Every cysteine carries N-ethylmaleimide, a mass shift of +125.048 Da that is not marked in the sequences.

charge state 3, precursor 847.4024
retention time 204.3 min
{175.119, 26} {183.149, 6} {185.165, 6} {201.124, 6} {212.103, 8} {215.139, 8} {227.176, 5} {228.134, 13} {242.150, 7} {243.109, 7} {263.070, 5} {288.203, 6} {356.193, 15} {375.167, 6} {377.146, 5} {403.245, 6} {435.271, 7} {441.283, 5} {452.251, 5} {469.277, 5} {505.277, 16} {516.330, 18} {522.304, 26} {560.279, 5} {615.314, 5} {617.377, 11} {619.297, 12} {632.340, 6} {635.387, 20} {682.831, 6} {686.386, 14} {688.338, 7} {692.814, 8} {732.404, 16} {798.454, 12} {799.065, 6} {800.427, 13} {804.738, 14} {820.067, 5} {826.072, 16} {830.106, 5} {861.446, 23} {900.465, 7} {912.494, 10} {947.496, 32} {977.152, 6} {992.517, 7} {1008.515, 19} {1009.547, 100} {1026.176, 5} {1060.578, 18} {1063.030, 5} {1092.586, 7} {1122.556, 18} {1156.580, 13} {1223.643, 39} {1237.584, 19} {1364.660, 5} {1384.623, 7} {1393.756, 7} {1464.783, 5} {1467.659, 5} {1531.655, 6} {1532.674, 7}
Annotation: 1009.547: y8; 522.304: y4; 175.119: y1; 861.446: b7; 635.387: y5; 1237.584: b10; 1008.515: b8; 1122.556: b9; 516.330: b4; 732.404: b6; 505.277: y8^2+; 826.072: prec-CH4SO^3+; 1156.580: y9; 619.297: b10^2+; 798.454: y6; 617.377: b5; 912.494: y7; 692.814: b11^2+; 215.139: internal IT; 212.103: internal PN; 435.271: y3; 1384.623: b11; 1532.674: y12; 1092.586: y9-CH4SO; 992.517: y8-NH3; 1531.655: b12; 288.203: y2; 201.124: internal LS; 403.245: b3; 375.167: internal PNY; 1467.659: b12-CH4SO; 263.070: internal DM[+15.9949]; 377.146: internal FND
Top candidate: RVFITDEFNDM[+15.9949]M[+15.9949]PNYLSFIR
Assignment confidence: very high, 99%
Formula: C114H170N28O34S2 | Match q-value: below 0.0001 | Protein match: Heat shock protein 83 (Gp93, Q9VAY2) | Position in protein: 414-433 | Taxon: Drosophila melanogaster | Observed mass: 2539.185 Da

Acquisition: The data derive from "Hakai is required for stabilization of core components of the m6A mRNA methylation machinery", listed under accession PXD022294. Taxon: Drosophila melanogaster. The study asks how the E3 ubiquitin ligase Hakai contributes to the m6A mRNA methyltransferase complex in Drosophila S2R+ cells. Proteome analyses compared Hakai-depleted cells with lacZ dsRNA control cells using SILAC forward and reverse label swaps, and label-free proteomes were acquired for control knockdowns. Sample details: strain: S2R+; material: cells; genotype: control knockdown (lacZ dsRNA). Protease for the digest: trypsin. Run on Q Exactive Plus, fragmented with HCD.